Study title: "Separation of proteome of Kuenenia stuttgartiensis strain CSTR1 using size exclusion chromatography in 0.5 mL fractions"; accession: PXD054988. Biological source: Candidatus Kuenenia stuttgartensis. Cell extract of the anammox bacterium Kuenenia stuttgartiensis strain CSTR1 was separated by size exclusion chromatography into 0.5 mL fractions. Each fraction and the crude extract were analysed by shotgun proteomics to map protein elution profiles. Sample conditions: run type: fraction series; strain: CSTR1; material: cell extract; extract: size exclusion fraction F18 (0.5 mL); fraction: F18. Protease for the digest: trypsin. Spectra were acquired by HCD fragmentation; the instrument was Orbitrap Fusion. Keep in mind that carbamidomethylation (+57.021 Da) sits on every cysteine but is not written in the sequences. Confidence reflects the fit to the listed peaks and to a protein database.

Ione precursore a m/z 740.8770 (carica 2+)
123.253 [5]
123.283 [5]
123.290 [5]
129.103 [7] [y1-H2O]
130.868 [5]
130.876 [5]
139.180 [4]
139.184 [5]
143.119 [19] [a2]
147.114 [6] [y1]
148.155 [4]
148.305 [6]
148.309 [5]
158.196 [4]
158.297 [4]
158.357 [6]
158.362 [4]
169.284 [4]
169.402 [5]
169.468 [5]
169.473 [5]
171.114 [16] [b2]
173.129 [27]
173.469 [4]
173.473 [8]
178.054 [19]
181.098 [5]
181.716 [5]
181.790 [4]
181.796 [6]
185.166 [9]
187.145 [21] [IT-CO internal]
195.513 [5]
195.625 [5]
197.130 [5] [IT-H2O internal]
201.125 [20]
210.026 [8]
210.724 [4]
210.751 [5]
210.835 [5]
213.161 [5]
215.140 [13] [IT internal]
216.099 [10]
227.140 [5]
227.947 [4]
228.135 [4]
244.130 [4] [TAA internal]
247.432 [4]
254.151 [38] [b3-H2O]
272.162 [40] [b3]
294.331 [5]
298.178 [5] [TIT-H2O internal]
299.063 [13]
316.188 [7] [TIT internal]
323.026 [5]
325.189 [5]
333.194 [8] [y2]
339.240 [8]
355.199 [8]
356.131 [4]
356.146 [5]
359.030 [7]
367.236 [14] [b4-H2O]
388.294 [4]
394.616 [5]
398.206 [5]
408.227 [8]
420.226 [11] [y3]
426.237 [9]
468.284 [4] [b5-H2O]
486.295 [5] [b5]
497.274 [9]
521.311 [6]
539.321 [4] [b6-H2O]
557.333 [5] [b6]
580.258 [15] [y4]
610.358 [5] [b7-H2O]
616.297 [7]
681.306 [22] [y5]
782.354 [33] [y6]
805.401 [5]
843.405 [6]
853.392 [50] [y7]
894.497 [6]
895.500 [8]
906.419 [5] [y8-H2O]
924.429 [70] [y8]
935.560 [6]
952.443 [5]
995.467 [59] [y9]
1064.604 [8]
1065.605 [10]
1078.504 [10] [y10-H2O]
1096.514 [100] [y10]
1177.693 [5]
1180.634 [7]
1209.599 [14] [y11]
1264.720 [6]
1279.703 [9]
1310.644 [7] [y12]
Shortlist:
1) GITITAAATTCSWK (confidence 99%)
Modified residues: only the fixed ones
Calculated mass: 1479.7392 Da
Matched intensity: 58%
Bonds covered: 12 of 13
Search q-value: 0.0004
Species: Kuenenia stuttgartiensis
Observed mass: 1479.739 Da